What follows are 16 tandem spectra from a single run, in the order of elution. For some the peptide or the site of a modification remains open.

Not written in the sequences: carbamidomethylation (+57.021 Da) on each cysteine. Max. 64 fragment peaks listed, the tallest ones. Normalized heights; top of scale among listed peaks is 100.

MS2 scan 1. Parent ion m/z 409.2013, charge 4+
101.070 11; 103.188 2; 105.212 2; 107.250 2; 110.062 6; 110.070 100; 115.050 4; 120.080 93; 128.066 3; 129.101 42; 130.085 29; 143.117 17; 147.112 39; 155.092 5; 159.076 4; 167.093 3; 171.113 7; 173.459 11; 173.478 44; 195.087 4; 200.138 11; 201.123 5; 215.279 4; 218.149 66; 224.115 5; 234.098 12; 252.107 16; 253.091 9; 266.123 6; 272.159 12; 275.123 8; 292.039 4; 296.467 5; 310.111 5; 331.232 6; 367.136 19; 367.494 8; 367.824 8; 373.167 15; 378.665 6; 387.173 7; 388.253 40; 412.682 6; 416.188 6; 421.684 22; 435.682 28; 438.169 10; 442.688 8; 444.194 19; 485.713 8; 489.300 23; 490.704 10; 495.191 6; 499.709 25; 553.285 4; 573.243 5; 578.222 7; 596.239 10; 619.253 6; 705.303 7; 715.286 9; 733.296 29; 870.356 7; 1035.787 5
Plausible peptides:
* GGHDAGTHHQFTGIAK (99%)
Peak labels: y1 +K = 147.112; y2 +A = 218.149; y3 +I = 331.232; y4 +G = 388.253; y5 +T = 489.300; b2 +GG = 115.050; b3 +H = 252.107; b4 +D = 367.136; b5 +A = 438.169; b6 +G = 495.191; b7 +T = 596.239; b8 +H = 733.296; b9 +H = 870.356; b9(2+) = 435.682; b10(2+) +Q = 499.709; b11(2+) +F = 573.243; y1-H2O = 129.101; y1-NH3 = 130.085; y2-H2O = 200.138; y2-NH3 = 201.123; b3-H2O = 234.098; b7-H2O = 578.222; b8-H2O = 715.286; b10-H2O(2+) = 490.704; a3 = 224.115; a8 = 705.303; GI-CO internal = 143.117; GT internal = 159.076; GH-CO internal = 167.093; GI internal = 171.113; GH internal = 195.087; HD internal = 253.091; HQ internal = 266.123; TGI internal = 272.159; HH internal = 275.123; GHD internal = 310.111; immonium Q = 101.070; immonium H = 110.070; immonium F = 120.080

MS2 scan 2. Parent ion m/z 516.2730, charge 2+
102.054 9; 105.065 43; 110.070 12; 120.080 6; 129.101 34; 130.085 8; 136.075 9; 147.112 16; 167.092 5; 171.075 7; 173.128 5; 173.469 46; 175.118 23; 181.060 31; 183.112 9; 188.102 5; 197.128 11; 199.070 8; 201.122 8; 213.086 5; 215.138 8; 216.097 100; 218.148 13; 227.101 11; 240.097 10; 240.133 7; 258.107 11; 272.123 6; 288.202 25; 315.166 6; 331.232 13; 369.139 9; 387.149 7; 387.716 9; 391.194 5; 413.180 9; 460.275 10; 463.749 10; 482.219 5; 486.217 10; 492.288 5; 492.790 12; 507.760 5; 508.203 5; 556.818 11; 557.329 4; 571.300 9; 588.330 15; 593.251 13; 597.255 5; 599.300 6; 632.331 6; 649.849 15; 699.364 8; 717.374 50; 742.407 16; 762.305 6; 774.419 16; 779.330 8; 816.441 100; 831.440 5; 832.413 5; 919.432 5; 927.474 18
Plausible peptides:
* SQVEQELAK (99%)
Peak labels: y1 +K = 147.112; y2 +A = 218.148; y3 +L = 331.232; y4 +E = 460.275; y5 +Q = 588.330; y6 +E = 717.374; y7 +V = 816.441; b2 +SQ = 216.097; b3 +V = 315.166; y1-H2O = 129.101; y1-NH3 = 130.085; y2-NH3 = 201.122; y5-NH3 = 571.300; y6-H2O = 699.364; y8-NH3 = 927.474; y8-H2O(2+) = 463.749; b2-NH3 = 199.070; a2 = 188.102; parent-NH3(2+) = 507.760; EQ-H2O internal = 240.097; EQ internal = 258.107; EQE-H2O internal = 369.139; EQE internal = 387.149; VEQE internal = 486.217; immonium E = 102.054

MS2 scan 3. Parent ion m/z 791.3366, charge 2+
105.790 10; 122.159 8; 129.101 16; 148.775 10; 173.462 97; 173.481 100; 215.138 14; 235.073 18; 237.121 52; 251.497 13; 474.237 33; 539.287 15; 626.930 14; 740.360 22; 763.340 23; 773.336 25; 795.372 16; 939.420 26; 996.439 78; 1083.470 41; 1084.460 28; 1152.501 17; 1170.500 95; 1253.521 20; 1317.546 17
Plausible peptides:
* TYM[Oxidation]SSGGSSSFGGGAGR (90%)
Peak labels: y6 = 474.237; y9 +SSF = 795.372; y11 +GS = 939.420; y12 +G = 996.439; y13 +S = 1083.470; y14 +S = 1170.500; y15 +M[Oxidation] = 1317.546; y14-H2O = 1152.501; a2 = 237.121; M[Oxidation]S internal = 235.073

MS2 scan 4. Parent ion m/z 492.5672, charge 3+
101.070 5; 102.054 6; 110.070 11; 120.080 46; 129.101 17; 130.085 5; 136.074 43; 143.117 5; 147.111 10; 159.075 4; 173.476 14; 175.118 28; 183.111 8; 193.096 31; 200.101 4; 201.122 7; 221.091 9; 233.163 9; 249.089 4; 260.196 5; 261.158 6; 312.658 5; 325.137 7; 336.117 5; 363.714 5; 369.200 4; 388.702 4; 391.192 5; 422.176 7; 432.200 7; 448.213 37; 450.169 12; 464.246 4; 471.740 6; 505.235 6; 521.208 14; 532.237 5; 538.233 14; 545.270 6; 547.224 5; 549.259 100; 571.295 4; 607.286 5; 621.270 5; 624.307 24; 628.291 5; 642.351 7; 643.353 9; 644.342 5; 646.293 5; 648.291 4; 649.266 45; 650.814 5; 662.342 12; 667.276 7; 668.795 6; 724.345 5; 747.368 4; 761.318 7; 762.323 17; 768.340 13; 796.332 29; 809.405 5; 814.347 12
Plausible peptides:
* EGSGHAQFITGTDR (90%)
Peak labels: y1 +R = 175.118; y3 +TD = 391.192; y4 +G = 448.213; y5 +T = 549.259; y6 +I = 662.342; y7 +F = 809.405; b7 = 667.276; b8 +F = 814.347; y5-NH3 = 532.237; b5-H2O = 450.169; b6-H2O = 521.208; b7-H2O = 649.266; b7-H2O(2+) = 325.137; b8-H2O = 796.332; a1 = 102.054; a2 = 159.075; AQ internal = 200.101; FI-CO internal = 233.163; FI internal = 261.158; immonium Q = 101.070; immonium H = 110.070; immonium F = 120.080
Another precursor seems to contribute: GYDVDCPR (2+), giving b2 = 221.091; b3 = 336.117; y3 = 432.200; y4 = 547.224; y5 = 646.293; y6 = 761.318

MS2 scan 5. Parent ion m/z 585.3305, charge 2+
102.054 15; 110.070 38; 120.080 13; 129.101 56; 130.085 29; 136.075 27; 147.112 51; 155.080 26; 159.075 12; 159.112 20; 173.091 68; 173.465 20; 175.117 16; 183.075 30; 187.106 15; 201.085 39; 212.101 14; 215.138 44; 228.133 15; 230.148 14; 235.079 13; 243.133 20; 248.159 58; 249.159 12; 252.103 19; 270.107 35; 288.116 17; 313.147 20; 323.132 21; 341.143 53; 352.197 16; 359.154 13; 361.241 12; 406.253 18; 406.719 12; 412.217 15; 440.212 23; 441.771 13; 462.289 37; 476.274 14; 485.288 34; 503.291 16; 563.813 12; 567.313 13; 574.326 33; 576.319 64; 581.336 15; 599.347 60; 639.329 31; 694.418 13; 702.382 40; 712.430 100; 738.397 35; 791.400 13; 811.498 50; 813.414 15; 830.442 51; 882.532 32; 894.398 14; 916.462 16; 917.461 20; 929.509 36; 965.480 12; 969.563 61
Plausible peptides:
* EASAVLHTITK (99%)
Peak labels: y1 +K = 147.112; y2 +T = 248.159; y3 +I = 361.241; y4 +T = 462.289; y5 +H = 599.347; y6 +L = 712.430; y7 +V = 811.498; y7(2+) = 406.253; y8 +A = 882.532; y8(2+) = 441.771; y9 +S = 969.563; y9(2+) = 485.288; b2 +EA = 201.085; b3 +S = 288.116; b4 +A = 359.154; y1-H2O = 129.101; y1-NH3 = 130.085; y2-H2O = 230.148; y5-H2O = 581.336; y6-H2O = 694.418; b2-H2O = 183.075; b3-H2O = 270.107; b4-H2O = 341.143; b5-H2O = 440.212; b8-H2O = 791.400; a1 = 102.054; a2 = 173.091; parent-H2O(2+) = 576.319; AS internal = 159.075; TI internal = 215.138; LHT internal = 352.197; immonium H = 110.070
Another precursor seems to contribute: EIVQQAVQTR (2+), giving y1 = 175.117; b2 = 243.133; y4 = 503.291; y5 = 574.326; y6 = 702.382; y7 = 830.442; y8 = 929.509

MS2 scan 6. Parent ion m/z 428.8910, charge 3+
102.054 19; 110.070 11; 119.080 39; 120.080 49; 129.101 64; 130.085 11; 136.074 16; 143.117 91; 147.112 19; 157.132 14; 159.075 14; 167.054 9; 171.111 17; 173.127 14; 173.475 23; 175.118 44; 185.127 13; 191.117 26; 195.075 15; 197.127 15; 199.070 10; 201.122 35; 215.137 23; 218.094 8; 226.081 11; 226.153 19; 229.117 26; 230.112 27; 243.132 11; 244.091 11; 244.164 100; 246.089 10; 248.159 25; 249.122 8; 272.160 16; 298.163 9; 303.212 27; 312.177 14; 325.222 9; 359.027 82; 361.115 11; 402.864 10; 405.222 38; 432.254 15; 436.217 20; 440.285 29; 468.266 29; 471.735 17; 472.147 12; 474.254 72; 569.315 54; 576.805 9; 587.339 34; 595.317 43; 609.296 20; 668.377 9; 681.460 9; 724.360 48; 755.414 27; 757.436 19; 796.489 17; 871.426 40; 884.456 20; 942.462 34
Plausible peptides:
* TQIAFEYEKR (99%)
Peak labels: y1 +R = 175.118; y2 +K = 303.212; y3 +E = 432.254; y4 +Y = 595.317; y4(2+) = 298.163; y5 +E = 724.360; y6 +F = 871.426; y6(2+) = 436.217; y7 +A = 942.462; y7(2+) = 471.735; b2 +TQ = 230.112; immonium E = 102.054; immonium F = 120.080; immonium Y = 136.074
Another precursor seems to contribute: GIVEESVTGVHR (3+), giving b2 = 171.111; y2 = 312.177; y4 = 468.266; y5 = 569.315; y6 = 668.377; y7 = 755.414; y8 = 884.456

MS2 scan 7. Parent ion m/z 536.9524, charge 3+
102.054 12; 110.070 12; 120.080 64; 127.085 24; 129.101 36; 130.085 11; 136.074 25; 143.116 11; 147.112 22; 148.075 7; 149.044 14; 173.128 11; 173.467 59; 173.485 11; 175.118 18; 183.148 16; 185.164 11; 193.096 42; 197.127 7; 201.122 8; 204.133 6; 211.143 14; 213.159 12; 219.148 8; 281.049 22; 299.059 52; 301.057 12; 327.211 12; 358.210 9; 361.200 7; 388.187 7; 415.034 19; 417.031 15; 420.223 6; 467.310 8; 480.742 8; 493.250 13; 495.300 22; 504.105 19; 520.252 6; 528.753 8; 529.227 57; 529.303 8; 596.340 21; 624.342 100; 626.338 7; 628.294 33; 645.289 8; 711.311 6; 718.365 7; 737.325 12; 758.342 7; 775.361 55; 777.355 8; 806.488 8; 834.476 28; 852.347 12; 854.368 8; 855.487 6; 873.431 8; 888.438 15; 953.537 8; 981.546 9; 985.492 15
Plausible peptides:
* RGIPAEPLFVGHCR (99%)
Peak labels: y1 +R = 175.118; y4 +GHC = 529.227; y5 +V = 628.294; y6 +F = 775.361; y6(2+) = 388.187; y7 +L = 888.438; y8 +P = 985.492; y8(2+) = 493.250; b3 +RGI = 327.211; b5 +PA = 495.300; b6 +E = 624.342; b7(2+) +P = 361.200; b8 +L = 834.476; b9 +F = 981.546; y6-NH3 = 758.342; a8 = 806.488; IP-CO internal = 183.148; IP internal = 211.143; PLF internal = 358.210; immonium E = 102.054; immonium H = 110.070; immonium F = 120.080

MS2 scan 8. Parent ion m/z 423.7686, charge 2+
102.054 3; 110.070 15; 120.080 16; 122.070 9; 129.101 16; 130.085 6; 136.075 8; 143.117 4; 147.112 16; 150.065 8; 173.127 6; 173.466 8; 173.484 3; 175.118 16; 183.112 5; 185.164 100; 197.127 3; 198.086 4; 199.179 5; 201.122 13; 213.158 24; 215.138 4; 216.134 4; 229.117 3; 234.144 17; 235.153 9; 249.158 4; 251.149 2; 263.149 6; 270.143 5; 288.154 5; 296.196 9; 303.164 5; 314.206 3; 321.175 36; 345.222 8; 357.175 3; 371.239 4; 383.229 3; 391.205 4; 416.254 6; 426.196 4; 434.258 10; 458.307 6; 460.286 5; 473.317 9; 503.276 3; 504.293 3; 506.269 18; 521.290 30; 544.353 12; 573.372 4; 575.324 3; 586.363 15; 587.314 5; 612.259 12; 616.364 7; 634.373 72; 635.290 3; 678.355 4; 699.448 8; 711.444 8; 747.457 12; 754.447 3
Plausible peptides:
* VILSISSK (99%)
Peak labels: y1 +K = 147.112; y2 +S = 234.144; y3 +S = 321.175; y4 +I = 434.258; y5 +S = 521.290; y6 +L = 634.373; y7 +I = 747.457; b2 +VI = 213.158; y1-H2O = 129.101; y1-NH3 = 130.085; y2-H2O = 216.134; y3-H2O = 303.164; y5-H2O = 503.276; y6-H2O = 616.364; a2 = 185.164; LS-CO internal = 173.127; LS-H2O internal = 183.112; LS internal = 201.122; SIS-H2O internal = 270.143; SIS internal = 288.154; ILS-H2O internal = 296.196; ILS internal = 314.206

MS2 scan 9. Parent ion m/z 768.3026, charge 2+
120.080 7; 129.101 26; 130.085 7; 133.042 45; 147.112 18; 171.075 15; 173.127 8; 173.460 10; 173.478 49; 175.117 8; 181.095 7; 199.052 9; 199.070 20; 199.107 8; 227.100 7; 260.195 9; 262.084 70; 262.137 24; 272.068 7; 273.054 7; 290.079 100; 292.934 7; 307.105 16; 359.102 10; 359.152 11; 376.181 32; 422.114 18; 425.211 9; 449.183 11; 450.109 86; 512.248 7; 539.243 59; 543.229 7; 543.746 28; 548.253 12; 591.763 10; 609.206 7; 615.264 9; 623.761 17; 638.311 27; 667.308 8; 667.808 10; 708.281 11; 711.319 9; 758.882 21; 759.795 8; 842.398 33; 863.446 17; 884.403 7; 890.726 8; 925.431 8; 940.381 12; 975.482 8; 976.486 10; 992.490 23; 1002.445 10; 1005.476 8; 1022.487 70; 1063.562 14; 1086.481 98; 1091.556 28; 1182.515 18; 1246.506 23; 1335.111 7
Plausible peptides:
* CECPM[Oxidation]GFVYNDK (99%)
Peak labels: y1 +K = 147.112; y2 +D = 262.137; y3 +N = 376.181; y4 +Y = 539.243; y5 +V = 638.311; y7 +GF = 842.398; y9 +PM[Oxidation] = 1086.481; y9(2+) = 543.746; y10 +C = 1246.506; y10(2+) = 623.761; b2 +CE = 290.079; b3 +C = 450.109; y1-H2O = 129.101; y1-NH3 = 130.085; y3-NH3 = 359.152; y8-CH4SO = 925.431; y9-CH4SO = 1022.487; y10-CH4SO = 1182.515; y10-CH4SO(2+) = 591.763; b2-H2O = 272.068; a1 = 133.042; a2 = 262.084; a3 = 422.114; PM[Oxidation]GF internal = 449.183; PM[Oxidation]GFV internal = 548.253; immonium F = 120.080

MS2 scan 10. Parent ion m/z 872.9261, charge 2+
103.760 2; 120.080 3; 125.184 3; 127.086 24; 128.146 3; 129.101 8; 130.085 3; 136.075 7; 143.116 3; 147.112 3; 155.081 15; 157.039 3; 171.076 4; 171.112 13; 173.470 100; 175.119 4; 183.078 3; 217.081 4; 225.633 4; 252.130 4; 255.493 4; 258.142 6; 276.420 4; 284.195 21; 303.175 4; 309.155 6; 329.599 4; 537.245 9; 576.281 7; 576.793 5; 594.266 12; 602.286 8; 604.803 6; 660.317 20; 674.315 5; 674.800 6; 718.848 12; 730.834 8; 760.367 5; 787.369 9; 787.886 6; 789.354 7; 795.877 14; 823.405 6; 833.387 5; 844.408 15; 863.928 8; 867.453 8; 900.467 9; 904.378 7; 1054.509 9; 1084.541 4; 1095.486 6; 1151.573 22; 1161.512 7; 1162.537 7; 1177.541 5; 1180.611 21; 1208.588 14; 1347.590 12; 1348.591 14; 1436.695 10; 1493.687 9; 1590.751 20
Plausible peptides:
* GPPGPMGPPGLGGAP[Oxidation]GEAGR (99%)
Peak labels: y1 +R = 175.119; y3 +AG = 303.175; y6 +P[Oxidation]GE = 602.286; y9 +GGA = 787.369; y10 +L = 900.467; y12 +PG = 1054.509; y13 +P = 1151.573; y13(2+) = 576.281; y14 +G = 1208.588; y14(2+) = 604.803; y16 +PM = 1436.695; y16(2+) = 718.848; y17 +G = 1493.687; y18 +P = 1590.751; y18(2+) = 795.877; y19(2+) +P = 844.408; b2 +GP = 155.081; b3 +P = 252.130; b4 +G = 309.155; b6 +PM = 537.245; b7 +G = 594.266; a2 = 127.086; parent-H2O(2+) = 863.928
Another precursor seems to contribute: VALIWEKDEPGTEEK (2+), giving y1 = 147.112; b2 = 171.112; b3 = 284.195; y6 = 660.317; y7 = 789.354; y8 = 904.378; y10 = 1161.512; y11 = 1347.590

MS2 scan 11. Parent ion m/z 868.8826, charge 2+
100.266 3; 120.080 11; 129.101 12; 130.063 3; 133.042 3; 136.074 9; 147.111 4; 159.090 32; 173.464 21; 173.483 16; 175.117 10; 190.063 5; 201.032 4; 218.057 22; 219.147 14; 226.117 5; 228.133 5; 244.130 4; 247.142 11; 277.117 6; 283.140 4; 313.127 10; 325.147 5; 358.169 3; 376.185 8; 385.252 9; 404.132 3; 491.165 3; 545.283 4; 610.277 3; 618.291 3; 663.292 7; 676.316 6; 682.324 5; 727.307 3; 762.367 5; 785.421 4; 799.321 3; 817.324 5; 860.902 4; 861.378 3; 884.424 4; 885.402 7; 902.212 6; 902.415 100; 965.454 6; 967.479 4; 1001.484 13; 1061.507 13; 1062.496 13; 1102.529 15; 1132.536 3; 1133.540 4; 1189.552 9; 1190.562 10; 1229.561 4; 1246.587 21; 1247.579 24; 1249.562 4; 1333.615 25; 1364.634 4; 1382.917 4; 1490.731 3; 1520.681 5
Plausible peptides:
* GCWSGSTVPEMCPIR (99%)
Peak labels: y1 +R = 175.117; y3 +PI = 385.252; y4 +C = 545.283; y5 +M = 676.316; y7 +PE = 902.415; y8 +V = 1001.484; y9 +T = 1102.529; y10 +S = 1189.552; y11 +G = 1246.587; y12 +S = 1333.615; b2 +GC = 218.057; b3 +W = 404.132; b4 +S = 491.165; y11-NH3 = 1229.561; b8-H2O = 817.324; a2 = 190.063; immonium C(cam) = 133.042; immonium W = 159.090; y10 isotope = 1190.562

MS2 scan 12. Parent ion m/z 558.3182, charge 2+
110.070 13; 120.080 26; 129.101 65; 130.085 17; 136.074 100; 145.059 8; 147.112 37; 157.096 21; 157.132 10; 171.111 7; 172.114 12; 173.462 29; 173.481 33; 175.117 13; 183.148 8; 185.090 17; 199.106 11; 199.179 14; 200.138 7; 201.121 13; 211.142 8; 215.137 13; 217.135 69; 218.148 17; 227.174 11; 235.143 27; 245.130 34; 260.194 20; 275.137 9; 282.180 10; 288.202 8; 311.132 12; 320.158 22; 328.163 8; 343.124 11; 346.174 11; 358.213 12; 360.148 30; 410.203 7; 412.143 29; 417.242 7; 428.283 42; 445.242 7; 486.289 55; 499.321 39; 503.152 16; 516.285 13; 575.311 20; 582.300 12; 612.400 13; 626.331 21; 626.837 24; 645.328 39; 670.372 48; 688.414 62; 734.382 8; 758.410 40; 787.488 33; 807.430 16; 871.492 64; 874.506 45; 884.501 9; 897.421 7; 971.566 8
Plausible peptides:
* SGPSVSDLILK (99%)
Peak labels: y1 +K = 147.112; y2 +L = 260.194; y6 = 688.414; y7 +V = 787.488; y8 +S = 874.506; y9 +P = 971.566; y9(2+) = 486.289; b2 +SG = 145.059; y1-H2O = 129.101; y1-NH3 = 130.085; b4-H2O = 311.132; b5-H2O = 410.203

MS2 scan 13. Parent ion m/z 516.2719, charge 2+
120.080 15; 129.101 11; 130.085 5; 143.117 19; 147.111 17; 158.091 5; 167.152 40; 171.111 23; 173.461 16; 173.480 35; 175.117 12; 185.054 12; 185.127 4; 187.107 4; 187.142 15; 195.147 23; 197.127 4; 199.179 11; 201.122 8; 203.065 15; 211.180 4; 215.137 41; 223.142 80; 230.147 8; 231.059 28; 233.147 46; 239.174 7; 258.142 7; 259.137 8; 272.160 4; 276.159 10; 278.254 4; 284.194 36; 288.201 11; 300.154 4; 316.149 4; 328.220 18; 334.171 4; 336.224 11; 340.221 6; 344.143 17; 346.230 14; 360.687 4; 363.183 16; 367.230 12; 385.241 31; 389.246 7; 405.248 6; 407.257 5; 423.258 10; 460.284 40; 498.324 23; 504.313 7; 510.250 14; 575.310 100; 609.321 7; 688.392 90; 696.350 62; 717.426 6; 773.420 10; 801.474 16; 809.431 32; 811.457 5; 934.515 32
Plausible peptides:
* DDIIDAITR (99%)
Peak labels: y1 +R = 175.117; y3 +IT = 389.246; y4 +A = 460.284; y5 +D = 575.310; y6 +I = 688.392; y7 +I = 801.474; b2 +DD = 231.059; b3 +I = 344.143; y1-NH3 = 158.091; y2-NH3 = 259.137; a2 = 203.065; a3 = 316.149; IDA internal = 300.154

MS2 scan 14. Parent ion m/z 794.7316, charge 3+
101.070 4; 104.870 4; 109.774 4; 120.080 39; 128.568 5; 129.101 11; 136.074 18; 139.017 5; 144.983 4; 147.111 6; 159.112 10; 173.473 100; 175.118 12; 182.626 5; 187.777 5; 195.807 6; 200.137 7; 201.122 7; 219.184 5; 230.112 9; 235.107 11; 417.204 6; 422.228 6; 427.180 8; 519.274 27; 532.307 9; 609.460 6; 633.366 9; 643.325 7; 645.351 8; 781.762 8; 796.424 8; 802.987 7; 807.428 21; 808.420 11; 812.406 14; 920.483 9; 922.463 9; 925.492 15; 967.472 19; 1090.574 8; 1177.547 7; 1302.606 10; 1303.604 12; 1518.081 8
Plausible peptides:
* KAPEADLSIFDDIGDYIPSTSK (90%)
Peak labels: y1 +K = 147.111; y4 +STS = 422.228; y5 +P = 519.274; y9 = 967.472; b2 +KA = 200.137; b8 = 812.406; b9 +I = 925.492; b12 +FDD = 1302.606; y1-H2O = 129.101; y11-H2O = 1177.547; immonium F = 120.080; immonium Y = 136.074; b12 isotope = 1303.604

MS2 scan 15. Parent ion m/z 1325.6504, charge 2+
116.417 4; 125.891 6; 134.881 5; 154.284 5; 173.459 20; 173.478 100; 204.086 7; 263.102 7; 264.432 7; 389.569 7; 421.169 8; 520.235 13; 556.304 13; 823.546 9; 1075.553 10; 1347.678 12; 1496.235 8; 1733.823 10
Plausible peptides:
* SADFVVEAVGDDVGTLGFSVEGPSPAK (60%)
Peak labels: y6 = 556.304; y11 = 1075.553; b4 = 421.169; b5 +V = 520.235

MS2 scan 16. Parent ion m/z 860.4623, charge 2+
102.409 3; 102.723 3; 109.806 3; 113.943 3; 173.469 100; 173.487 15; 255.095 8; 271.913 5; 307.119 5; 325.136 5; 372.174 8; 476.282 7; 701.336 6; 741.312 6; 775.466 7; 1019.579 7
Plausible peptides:
* [Acetyl]-TEVSEILMSVLSTIR (90%)
Peak labels: y4 = 476.282; y7 +SVL = 775.466; y9 +LM = 1019.579; b3 +[Acetyl]-TEV = 372.174; b6 +SEI = 701.336; b2-H2O = 255.095

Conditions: The sample was taken from Labeo rohita. Conditions of this sample: material: intestine tissue; treatment: vehicle (PBS injection); time: 48 hours post infection. Digestion enzyme: trypsin. Spectra were recorded on Orbitrap Fusion using HCD fragmentation.